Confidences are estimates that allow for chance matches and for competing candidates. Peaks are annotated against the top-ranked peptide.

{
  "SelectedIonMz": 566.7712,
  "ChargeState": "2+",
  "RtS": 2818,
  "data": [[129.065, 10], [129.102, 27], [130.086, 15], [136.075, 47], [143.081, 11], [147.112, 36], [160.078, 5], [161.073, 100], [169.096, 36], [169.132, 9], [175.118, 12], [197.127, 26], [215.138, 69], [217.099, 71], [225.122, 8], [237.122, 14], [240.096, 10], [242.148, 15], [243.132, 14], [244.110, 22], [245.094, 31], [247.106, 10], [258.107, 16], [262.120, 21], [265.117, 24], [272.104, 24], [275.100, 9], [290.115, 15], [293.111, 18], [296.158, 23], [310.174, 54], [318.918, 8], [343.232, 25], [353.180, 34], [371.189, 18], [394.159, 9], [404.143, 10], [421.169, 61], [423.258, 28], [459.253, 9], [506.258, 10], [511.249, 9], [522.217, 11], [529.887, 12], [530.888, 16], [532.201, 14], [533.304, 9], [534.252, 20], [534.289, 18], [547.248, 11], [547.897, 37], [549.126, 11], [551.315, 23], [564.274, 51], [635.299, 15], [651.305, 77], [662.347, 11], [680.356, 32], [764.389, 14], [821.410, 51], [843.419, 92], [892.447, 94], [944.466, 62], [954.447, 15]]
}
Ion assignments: 129.10 (y1-H2O); 130.09 (y1-NH3); 136.08 (immonium Y); 147.11 (y1); 161.07 (a1); 262.12 (a2); 272.10 (b2-H2O); 290.12 (b2); 310.17 (y2); 353.18 (EQL-H2O internal); 371.19 (EQL internal); 394.16 (TYE internal); 421.17 (YEQ internal); 423.26 (y3); 522.22 (TYEQ internal); 533.30 (y4-H2O); 534.25 (YEQL internal); 534.29 (y4-NH3); 551.32 (y4); 662.35 (y5-H2O); 680.36 (y5); 843.42 (y6); 944.47 (y7)
Best match: (cam)-MTYEQLYK, fair, 75%; M(cam)TYEQLYK, speculative, 15%
Localization is not certain.
Protein match: Dolichyl-diphosphooligosaccharide--protein glycosyltransferase subunit OST5 (OST5, Q92316)
Protein positions: 1-8
Species: Saccharomyces cerevisiae
Observed mass: 1131.528 Da

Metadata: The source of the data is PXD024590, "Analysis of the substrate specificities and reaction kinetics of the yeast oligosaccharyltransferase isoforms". The biological source of the sample is Saccharomyces cerevisiae. Conditions of this sample: strain: BY4742 derivative; material: purified oligosaccharyltransferase complex; genotype: OST3 complex only (ost6 deletion, OST3 overexpression, OST4-1D4 tag); extract: tryptic peptides, EndoH deglycosylated. Proteins were subjected to digestion with trypsin. Fragmentation by HCD; spectra measured on Q Exactive.